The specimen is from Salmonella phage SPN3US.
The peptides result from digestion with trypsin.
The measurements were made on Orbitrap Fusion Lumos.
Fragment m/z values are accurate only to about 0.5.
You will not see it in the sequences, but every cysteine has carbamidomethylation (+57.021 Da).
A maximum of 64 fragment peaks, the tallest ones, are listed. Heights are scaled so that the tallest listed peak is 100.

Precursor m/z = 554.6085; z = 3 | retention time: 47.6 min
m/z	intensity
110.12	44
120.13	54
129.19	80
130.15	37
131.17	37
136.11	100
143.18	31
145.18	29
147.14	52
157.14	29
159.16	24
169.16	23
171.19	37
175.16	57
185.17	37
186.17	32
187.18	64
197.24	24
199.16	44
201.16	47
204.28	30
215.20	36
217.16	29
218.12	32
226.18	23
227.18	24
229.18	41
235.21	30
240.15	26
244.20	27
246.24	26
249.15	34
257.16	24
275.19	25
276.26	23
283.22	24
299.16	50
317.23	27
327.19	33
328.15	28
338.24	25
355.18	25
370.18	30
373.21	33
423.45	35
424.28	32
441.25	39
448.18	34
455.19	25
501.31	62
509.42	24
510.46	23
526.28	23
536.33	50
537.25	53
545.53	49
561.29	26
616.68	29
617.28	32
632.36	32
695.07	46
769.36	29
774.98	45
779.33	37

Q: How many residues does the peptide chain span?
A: The peptide is 15 residues long.

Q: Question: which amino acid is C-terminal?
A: Arginine (R)

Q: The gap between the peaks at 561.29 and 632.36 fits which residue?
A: It works out to 71.07, which fits alanine (A) (residue mass 71.04).

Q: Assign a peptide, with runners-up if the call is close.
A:
  ICGVCTTTHAISSVR, near certain, 99%

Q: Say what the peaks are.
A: 110.12 H immonium | 157.14 y1-H2O | 175.16 y1 | 246.24 a2 | 448.18 y4 | 537.25 y10^2 | 561.29 y5 | 617.28 y11^2 | 632.36 y6 | 695.07 y13^2 or b13^2 | 769.36 y7 | 774.98 y14^2

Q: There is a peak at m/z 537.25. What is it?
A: m/z 537.25 is y10^2: the last 10 residues (TTTHAISSVR), charge 2+.

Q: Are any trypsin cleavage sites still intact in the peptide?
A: The peptide contains none.